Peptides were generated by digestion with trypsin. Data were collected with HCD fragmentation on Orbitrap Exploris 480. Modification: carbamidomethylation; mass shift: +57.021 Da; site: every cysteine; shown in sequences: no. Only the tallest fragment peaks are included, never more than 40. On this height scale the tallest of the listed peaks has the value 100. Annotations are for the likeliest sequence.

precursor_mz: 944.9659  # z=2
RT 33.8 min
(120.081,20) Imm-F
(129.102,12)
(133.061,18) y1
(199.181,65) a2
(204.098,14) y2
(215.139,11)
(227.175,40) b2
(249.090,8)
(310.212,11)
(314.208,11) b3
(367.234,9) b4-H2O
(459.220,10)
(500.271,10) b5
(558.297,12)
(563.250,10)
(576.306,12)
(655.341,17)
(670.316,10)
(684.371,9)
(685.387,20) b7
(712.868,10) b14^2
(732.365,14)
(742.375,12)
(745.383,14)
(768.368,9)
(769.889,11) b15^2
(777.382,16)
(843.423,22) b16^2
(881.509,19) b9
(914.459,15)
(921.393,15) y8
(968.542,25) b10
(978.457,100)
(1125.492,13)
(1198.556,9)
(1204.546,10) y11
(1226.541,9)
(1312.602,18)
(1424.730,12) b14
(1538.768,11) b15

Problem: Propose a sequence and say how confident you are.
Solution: LISADGKPVSPTEENFAN
Reliability: 0.99

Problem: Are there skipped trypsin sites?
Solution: No site was missed.

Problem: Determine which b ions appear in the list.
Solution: b2, b3, b5, b7, b9, b10, b14, b15 and b16.